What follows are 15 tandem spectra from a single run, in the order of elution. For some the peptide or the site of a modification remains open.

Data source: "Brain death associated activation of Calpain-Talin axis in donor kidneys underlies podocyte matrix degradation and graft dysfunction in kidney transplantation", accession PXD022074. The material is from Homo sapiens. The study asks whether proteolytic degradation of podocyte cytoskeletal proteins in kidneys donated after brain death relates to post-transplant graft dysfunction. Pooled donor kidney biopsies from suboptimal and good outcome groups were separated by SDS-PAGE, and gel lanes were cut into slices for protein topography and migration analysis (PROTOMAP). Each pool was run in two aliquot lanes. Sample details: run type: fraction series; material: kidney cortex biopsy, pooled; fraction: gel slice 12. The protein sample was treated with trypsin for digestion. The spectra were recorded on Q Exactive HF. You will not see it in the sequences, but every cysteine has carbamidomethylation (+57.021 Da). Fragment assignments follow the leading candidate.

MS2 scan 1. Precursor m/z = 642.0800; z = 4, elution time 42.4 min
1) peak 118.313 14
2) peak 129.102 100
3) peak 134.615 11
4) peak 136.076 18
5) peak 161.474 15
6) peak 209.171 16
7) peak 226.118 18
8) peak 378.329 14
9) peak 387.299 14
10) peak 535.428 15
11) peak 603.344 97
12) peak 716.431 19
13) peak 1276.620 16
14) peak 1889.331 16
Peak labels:
* 603.344 = y5+
* 716.431 = y6+ +L
* 129.102 = y1-H2O+
* 136.076 = imm. Y
Candidates, best first:
* KEPPVYAAGSLEEQWYLEIVDK as its M+1 isotope, 60%

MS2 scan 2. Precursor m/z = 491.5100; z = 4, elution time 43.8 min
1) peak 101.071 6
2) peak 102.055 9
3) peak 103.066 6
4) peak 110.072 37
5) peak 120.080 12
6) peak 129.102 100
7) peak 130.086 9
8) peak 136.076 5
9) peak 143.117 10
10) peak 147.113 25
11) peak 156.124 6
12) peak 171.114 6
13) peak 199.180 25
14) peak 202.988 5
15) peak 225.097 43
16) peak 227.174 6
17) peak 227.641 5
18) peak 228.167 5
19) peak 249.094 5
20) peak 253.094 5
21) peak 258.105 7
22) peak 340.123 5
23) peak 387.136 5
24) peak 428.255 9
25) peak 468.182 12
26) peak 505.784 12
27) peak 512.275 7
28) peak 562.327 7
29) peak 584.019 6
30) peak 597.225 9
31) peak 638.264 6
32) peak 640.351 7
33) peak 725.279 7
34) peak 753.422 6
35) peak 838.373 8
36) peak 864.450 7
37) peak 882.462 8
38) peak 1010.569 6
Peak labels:
* 147.113 = y1+ +K
* 512.275 = y4+ +EHV
* 640.351 = y5+ +Q
* 753.422 = y6+ +I
* 882.462 = y7+ +E
* 1010.569 = y8+ +K
* 505.784 = y8++
* 562.327 = y9++ +I
* 225.097 = b2+ +SH
* 340.123 = b3+ +D
* 468.182 = b4+ +Q
* 597.225 = b5+ +E
* 725.279 = b6+ +Q
* 838.373 = b7+ +L
* 129.102 = y1-H2O+
* 130.086 = y1-NH3+
* 864.450 = y7-H2O+
* 199.180 = LI-CO internal
* 227.174 = LI internal
* 253.094 = HD internal
* 258.105 = QE internal
* 101.071 = imm. Q
* 102.055 = imm. E
* 110.072 = imm. H
Candidates, best first:
* SHDQEQLIKEIQEHVK as its M+2 isotope, 99%

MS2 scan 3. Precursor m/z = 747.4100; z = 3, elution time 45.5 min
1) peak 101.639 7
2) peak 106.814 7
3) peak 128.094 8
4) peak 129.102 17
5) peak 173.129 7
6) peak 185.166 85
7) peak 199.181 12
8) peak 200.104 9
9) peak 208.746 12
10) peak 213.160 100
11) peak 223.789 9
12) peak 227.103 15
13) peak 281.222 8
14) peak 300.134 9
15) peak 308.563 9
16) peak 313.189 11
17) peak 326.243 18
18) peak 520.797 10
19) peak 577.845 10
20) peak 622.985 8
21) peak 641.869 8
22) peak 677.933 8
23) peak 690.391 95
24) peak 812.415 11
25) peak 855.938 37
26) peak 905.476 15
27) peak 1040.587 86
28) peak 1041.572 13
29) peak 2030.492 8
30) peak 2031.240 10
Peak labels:
* 213.160 = b2+ +VL
* 812.415 = b14++
* 855.938 = b15++ +S
* 905.476 = y15-NH3++
* 185.166 = a2+
Candidates, best first:
* VLAETPDSFEKHIRSILQR as its M+1 isotope, 30%

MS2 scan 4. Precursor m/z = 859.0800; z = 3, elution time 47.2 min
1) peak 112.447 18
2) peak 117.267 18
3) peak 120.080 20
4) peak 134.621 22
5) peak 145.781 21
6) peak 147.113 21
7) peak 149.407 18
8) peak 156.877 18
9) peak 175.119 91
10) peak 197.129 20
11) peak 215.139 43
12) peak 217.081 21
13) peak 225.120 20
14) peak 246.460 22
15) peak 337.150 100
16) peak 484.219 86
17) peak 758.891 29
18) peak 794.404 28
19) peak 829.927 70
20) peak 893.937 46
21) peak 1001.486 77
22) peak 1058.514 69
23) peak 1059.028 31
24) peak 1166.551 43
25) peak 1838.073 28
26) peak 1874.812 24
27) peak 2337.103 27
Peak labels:
* 175.119 = y1+ +R
* 758.891 = y14++
* 794.404 = y15++ +A
* 829.927 = y16++ +A
* 893.937 = y17++ +Q
* 1001.486 = y19++ +SQ
* 1058.514 = y20++ +N
* 1166.551 = y22++ +SE
* 225.120 = b2-H2O+
* 215.139 = a2+
* 217.081 = SE internal
Candidates, best first:
* ELSENSQQAANILSGACGLQRGDR as its M+1 isotope, 90%

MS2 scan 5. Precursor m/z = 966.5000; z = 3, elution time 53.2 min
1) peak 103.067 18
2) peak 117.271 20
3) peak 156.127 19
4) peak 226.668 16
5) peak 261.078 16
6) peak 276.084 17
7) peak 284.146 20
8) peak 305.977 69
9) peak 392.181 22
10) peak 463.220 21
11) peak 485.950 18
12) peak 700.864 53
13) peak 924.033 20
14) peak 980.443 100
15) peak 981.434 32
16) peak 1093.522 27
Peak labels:
* 980.443 = y9+
* 1093.522 = y10+ +L
* 700.864 = y13++ +PPL
* 392.181 = b3+ +EVY
* 463.220 = b4+ +A
Candidates, best first:
* EVYALLYSDKKDAPPLLPSDTGQGYR as its M+1 isotope, 60%

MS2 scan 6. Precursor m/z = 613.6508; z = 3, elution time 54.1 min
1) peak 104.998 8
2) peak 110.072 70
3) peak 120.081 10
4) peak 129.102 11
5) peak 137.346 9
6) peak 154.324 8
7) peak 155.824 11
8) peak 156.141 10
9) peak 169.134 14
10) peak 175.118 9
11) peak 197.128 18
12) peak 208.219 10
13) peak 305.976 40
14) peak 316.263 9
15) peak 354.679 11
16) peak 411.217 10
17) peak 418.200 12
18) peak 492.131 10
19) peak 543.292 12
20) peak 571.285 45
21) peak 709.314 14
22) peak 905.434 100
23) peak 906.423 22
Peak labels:
* 175.118 = y1+ +R
* 709.314 = y5+
* 905.434 = y7+ +PV
* 197.128 = b2+ +[Delta:H(2)C(2)]-LG
* 571.285 = b5+ +PNY
* 411.217 = b7++ +LH
* 169.134 = a2+
* 543.292 = a5+
* 110.072 = imm. H
Candidates, best first:
* [Delta:H(2)C(2)]-LGPNYLHIPVNCPYR, 40%

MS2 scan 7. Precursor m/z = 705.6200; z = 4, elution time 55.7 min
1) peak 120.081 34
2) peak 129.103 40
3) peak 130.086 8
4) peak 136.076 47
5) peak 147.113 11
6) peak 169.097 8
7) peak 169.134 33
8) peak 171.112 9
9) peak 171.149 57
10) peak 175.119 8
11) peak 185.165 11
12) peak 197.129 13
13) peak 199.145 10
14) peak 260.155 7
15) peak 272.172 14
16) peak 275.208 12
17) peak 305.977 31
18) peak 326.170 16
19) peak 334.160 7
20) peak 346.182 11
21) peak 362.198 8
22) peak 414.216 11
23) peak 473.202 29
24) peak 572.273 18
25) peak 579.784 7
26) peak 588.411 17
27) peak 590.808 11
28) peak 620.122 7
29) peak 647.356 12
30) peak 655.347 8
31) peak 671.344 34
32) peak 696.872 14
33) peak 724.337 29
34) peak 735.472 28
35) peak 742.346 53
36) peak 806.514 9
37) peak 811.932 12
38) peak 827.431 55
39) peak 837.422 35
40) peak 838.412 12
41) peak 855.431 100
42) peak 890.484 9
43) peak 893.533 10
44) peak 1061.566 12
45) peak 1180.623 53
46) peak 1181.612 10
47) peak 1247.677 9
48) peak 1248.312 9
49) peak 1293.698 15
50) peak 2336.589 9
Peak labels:
* 147.113 = y1+ +K
* 275.208 = y2+ +K
* 588.411 = y5+ +TVL
* 735.472 = y6+ +F
* 806.514 = y7+ +A
* 893.533 = y8+ +S
* 1180.623 = y11+ +GDD
* 1293.698 = y12+ +I
* 647.356 = y12++
* 655.347 = y18+++
* 742.346 = b7+
* 855.431 = b8+ +I
* 590.808 = b11++ +PVE
* 129.103 = y1-H2O+
* 130.086 = y1-NH3+
* 334.160 = b6-H2O++
* 724.337 = b7-H2O+
* 837.422 = b8-H2O+
* 838.412 = b8-NH3+
* 827.431 = a8+
* 169.134 = PV-CO internal
* 171.112 = GI internal
* 171.149 = VV-CO internal
* 197.129 = PV internal
* 199.145 = VV internal
* 326.170 = PVE internal
* 346.182 = M[Oxidation]VV internal
* 572.273 = PVEM[Oxidation]V internal
* 671.344 = PVEM[Oxidation]VV internal
* 120.081 = imm. F
Candidates, best first:
* EQARAEGIPVEM[Oxidation]VVIGDDSAFTVLKK as its M+1 isotope, 85%

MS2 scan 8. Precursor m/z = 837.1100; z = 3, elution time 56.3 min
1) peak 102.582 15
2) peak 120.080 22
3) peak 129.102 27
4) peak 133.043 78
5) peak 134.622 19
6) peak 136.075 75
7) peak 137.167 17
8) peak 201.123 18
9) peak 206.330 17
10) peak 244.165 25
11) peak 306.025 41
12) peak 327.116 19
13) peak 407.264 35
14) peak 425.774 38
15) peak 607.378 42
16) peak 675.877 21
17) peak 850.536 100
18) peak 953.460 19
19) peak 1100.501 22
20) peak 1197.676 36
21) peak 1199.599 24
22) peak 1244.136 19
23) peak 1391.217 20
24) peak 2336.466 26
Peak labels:
* 244.165 = y2+ +PK
* 850.536 = y8+
* 425.774 = y8++
* 1197.676 = y11+ +PSY
* 201.123 = b2+ +LS
* 129.102 = y1-H2O+
* 407.264 = PPIV internal
* 607.378 = PPIVTV internal
* 120.080 = imm. F
* 133.043 = imm. C(cam)
* 136.075 = imm. Y
Candidates, best first:
* LSYVNKEFAVCPSYPPIVTVPK as its M+1 isotope, 40%
* LSYVN[Deamidated]KEFAVCPSYPPIVTVPK, 20%
The 1 Da shift has two readings: isotope or deamidation.

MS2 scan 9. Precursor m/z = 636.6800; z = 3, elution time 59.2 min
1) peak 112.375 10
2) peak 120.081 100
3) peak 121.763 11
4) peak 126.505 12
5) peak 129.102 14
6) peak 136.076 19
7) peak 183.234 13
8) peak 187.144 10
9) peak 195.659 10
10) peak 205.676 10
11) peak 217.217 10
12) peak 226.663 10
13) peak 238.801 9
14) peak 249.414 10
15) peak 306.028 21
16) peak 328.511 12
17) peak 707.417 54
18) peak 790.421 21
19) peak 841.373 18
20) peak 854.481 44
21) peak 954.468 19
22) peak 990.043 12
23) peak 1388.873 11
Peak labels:
* 707.417 = y6+
* 854.481 = y7+ +F
* 841.373 = b8+
* 954.468 = b9+ +I
* 129.102 = y1-H2O+
* 120.081 = imm. F
Candidates, best first:
* FGVEHGVDIVFASFVRK as its M+1 isotope, 90%

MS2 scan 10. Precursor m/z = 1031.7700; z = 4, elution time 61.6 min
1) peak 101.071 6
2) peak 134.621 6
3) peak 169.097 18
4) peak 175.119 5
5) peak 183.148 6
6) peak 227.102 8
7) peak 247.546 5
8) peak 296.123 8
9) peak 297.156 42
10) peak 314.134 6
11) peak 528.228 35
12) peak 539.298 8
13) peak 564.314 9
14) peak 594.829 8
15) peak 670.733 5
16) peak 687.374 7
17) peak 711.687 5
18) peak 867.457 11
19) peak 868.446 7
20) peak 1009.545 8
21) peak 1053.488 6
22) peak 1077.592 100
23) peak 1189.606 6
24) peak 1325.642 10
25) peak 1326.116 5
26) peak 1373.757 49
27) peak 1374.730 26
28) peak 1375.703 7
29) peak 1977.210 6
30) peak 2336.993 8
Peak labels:
* 175.119 = y1+ +R
* 867.457 = y7+
* 1077.592 = y9+ +PI
* 539.298 = y9++
* 687.374 = y12++ +PAQ
* 564.314 = b5+
* 1009.545 = b9+
* 1053.488 = b18-NH3++
* 169.097 = PA internal
* 227.102 = PE internal
* 296.123 = SEP-H2O internal
* 297.156 = PAQ internal
* 314.134 = SEP internal
* 528.228 = PESVD internal
* 101.071 = imm. Q
Candidates, best first:
* EILHAM[Oxidation]GKIPEDEIWQSEPESVDVPAQPITTTFLER as its M+2 isotope, 50%

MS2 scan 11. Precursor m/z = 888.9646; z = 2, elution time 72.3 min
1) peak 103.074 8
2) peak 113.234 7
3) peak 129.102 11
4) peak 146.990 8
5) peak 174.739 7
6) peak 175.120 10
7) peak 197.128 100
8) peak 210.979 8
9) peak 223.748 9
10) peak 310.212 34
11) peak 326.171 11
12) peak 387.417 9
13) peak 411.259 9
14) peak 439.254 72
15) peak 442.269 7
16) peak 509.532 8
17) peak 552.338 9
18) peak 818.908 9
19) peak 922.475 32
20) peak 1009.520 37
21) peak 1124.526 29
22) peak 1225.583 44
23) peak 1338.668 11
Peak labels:
* 175.120 = y1+ +R
* 922.475 = y8+
* 1009.520 = y9+ +S
* 1124.526 = y10+ +D
* 1225.583 = y11+ +T
* 1338.668 = y12+ +L
* 197.128 = b2+ +[Delta:H(2)C(2)]-IG
* 310.212 = b3+ +I
* 439.254 = b4+ +E
* 552.338 = b5+ +L
* 411.259 = a4+
Candidates, best first:
* [Delta:H(2)C(2)]-IGIELTDSPYVVASMR, 85%

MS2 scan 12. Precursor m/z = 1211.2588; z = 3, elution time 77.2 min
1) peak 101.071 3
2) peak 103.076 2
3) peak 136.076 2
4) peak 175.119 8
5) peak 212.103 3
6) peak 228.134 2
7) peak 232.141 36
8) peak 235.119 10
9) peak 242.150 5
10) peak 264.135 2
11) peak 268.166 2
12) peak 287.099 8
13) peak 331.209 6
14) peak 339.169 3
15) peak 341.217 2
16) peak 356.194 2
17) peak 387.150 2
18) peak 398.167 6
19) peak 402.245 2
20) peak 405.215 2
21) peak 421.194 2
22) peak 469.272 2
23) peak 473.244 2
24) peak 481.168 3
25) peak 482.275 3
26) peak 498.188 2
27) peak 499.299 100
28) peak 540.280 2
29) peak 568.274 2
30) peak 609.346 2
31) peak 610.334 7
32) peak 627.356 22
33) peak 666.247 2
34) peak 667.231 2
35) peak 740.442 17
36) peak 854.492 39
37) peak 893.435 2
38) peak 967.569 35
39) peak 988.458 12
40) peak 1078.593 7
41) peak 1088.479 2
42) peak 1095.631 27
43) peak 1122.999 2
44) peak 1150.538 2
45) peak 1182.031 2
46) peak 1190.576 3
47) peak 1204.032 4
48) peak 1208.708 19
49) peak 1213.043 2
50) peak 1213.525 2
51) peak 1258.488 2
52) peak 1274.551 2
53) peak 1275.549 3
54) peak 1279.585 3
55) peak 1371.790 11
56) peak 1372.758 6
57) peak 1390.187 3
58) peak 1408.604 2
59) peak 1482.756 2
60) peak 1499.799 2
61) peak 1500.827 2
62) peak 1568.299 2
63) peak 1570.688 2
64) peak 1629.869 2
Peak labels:
* 175.119 = y1+ +R
* 232.141 = y2+ +G
* 331.209 = y3+ +V
* 402.245 = y4+ +A
* 499.299 = y5+ +P
* 627.356 = y6+ +Q
* 740.442 = y7+ +L
* 854.492 = y8+ +N
* 967.569 = y9+ +L
* 1095.631 = y10+ +Q
* 1208.708 = y11+ +L
* 1371.790 = y12+ +Y
* 287.099 = b3+ +N[Deamidated]GN
* 498.188 = b5+ +PN
* 1088.479 = b11+
* 1274.551 = b12+ +W
* 482.275 = y5-NH3+
* 610.334 = y6-NH3+
* 1078.593 = y10-NH3+
* 481.168 = b5-NH3+
* 666.247 = b7-H2O+
* 667.231 = b7-NH3+
* 1204.032 = b21-NH3++
* 212.103 = NP internal
* 228.134 = LN internal
* 235.119 = PH internal
* 242.150 = LQ internal
* 268.166 = GLP internal
* 341.217 = LNL internal
* 356.194 = QLN internal
* 387.150 = QEE internal
* 398.167 = PNGE internal
* 405.215 = QYL internal
* 568.274 = PNGEGL internal
* 101.071 = imm. Q
* 136.076 = imm. Y
* 1275.549 = b12+ iso1
Candidates, best first:
* N[Deamidated]GNPNGEGLPHWPLFDQEEQYLQLNLQPAVGR, 85%
* NGN[Deamidated]PNGEGLPHWPLFDQEEQYLQLNLQPAVGR, 10%
Too few site-determining ions to place the modification firmly.

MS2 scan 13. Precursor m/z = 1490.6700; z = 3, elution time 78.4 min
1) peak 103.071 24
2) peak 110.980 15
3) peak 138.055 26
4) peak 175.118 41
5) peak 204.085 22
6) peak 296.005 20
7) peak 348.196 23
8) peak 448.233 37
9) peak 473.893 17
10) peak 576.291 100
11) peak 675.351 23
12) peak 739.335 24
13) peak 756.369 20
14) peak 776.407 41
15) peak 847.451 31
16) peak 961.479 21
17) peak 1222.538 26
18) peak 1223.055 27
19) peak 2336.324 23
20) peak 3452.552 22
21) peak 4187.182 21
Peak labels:
* 175.118 = y1+ +R
* 448.233 = y3+ +CI
* 675.351 = y5+ +VQ
* 776.407 = y6+ +T
* 847.451 = y7+ +A
* 961.479 = y8+ +N
* 1222.538 = y21++
* 348.196 = b3+ +TVF
* 576.291 = b5+ +VE
Candidates, best first:
* TVFVEDMTEEQLASAMELPCGLTN[Deamidated]LGNTCYMNATVQCIR as its M+2 isotope, 35%
* TVFVEDMTEEQLASAMELPCGLTNLGN[Deamidated]TCYMNATVQCIR as its M+2 isotope, 20%

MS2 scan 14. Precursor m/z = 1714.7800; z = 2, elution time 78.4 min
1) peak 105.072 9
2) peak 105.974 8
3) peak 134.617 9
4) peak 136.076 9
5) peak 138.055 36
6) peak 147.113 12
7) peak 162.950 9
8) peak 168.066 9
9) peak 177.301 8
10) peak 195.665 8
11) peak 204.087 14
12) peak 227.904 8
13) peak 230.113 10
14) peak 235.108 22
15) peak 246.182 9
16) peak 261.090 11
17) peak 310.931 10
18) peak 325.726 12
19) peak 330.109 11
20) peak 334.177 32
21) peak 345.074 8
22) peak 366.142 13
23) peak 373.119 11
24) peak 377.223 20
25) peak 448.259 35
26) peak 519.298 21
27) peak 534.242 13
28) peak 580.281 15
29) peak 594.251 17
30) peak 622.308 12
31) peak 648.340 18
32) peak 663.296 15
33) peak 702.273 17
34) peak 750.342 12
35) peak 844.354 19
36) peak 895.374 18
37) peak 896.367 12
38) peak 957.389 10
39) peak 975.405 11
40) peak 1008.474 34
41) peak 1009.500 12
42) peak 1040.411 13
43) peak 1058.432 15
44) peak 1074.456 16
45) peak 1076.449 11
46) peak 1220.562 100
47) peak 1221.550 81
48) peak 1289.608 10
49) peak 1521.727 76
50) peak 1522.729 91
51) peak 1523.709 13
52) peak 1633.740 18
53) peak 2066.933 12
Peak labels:
* 147.113 = y1+ +K
* 246.182 = y2+ +V
* 377.223 = y3+ +M
* 448.259 = y4+ +A
* 519.298 = y5+ +A
* 648.340 = y6+ +E
* 1008.474 = y9+ +CSI
* 1220.562 = y11+ +PD
* 1521.727 = y14+ +PGF
* 235.108 = b2+ +AY
* 334.177 = b3+ +V
* 594.251 = b5+ +ME
* 1076.449 = b9+
* 895.374 = b8-H2O+
* 1058.432 = b9-H2O+
* 230.113 = TAG internal
* 261.090 = ME internal
* 373.119 = PDC internal
* 136.076 = imm. Y
* 1522.729 = y14+ iso1
Candidates, best first:
* AYVMESMTYLTAGMLDQPGFPDCSIEAAMVK as its M+2 isotope, 65%
* AYVMESMTYLTAGMLDQ[Deamidated]PGFPDCSIEAAMVK as its M+1 isotope, 25%
The 1 Da shift has two readings: isotope or deamidation.

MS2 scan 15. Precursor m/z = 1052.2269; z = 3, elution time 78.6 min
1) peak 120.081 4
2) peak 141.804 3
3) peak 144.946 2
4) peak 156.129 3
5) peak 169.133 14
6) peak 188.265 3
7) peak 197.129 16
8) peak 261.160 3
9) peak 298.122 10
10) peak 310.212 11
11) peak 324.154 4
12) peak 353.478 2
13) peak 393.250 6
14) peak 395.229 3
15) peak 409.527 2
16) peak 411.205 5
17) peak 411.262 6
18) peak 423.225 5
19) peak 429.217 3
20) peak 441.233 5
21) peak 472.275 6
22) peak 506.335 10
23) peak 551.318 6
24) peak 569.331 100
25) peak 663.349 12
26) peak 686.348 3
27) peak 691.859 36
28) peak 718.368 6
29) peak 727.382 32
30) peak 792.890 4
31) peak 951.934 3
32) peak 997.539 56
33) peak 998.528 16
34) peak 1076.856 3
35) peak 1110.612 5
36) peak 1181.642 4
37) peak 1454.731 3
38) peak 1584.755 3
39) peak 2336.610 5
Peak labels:
* 472.275 = y4+
* 569.331 = y5+ +P
* 997.539 = y9+
* 1110.612 = y10+ +I
* 1181.642 = y11+ +A
* 197.129 = b2+ +[Delta:H(2)C(2)]-AV
* 310.212 = b3+ +L
* 411.262 = b4+ +T
* 663.349 = b13++
* 691.859 = b14++ +G
* 727.382 = b15++ +A
* 792.890 = b16++ +M
* 551.318 = y5-H2O+
* 393.250 = b4-H2O+
* 506.335 = b5-H2O+
* 718.368 = b15-H2O++
* 169.133 = a2+
* 261.160 = FL internal
* 324.154 = PPE internal
* 395.229 = SIPP internal
* 423.225 = PPEV internal
* 429.217 = IPMS internal
* 120.081 = imm. F
Candidates, best first:
* [Delta:H(2)C(2)]-AVLTIDEKGTEAAGAMFLEAIPMSIPPEVK, 40%